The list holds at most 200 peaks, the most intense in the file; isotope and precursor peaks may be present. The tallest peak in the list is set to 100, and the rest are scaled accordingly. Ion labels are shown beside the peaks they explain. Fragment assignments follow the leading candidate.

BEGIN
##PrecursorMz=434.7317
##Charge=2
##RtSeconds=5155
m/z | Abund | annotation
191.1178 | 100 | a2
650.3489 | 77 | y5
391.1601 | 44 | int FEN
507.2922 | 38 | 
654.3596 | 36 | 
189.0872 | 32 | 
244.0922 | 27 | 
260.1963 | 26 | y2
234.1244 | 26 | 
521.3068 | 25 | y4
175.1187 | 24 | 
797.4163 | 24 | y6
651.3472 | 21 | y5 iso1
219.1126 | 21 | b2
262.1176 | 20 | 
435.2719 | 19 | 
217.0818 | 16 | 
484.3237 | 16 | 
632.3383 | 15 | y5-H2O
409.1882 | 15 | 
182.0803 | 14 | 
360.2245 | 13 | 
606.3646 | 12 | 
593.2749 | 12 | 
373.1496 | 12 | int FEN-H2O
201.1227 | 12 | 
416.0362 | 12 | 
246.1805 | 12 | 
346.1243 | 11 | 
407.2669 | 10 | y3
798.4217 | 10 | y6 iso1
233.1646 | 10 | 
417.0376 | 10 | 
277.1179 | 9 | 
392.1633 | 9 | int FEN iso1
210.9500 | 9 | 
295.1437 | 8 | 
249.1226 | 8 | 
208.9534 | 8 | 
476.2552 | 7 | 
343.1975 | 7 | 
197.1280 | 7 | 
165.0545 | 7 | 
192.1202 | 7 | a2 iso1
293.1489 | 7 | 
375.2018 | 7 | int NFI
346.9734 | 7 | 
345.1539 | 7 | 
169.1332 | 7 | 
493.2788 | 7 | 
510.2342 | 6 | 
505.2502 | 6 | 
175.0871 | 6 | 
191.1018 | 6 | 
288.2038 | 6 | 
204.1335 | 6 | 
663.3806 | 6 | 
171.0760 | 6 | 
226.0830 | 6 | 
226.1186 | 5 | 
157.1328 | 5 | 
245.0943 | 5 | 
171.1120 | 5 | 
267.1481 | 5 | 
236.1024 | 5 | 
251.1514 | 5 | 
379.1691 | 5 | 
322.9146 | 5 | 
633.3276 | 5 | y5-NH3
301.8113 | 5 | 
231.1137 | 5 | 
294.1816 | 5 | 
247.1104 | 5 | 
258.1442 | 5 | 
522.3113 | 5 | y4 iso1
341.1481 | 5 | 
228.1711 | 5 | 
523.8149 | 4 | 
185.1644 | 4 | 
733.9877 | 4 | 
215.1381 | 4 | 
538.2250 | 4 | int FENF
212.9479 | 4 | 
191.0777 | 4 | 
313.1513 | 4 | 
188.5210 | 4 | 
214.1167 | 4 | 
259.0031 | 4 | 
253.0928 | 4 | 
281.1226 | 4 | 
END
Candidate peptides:
- AFENFIK (98%)
Precursor mass error: -0.2 ppm
Matched intensity: 38%
Backbone bonds with an ion: 5 of 6
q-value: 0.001
Taxon: Aquifex aeolicus
Neutral mass: 867.449 Da

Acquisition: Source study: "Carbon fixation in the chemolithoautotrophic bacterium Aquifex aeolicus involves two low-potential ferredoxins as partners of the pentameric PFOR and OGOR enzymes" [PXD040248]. Biological source: Aquifex aeolicus. Experimental condition: strain: VF5; material: cells; medium: SME mineral medium with thiosulfate under H2/CO2; time: late exponential phase; extract: total protein extract (5% SDS), S-Trap digestion. Enzymatic digestion was performed using trypsin. Recorded with HCD fragmentation (instrument: Q Exactive).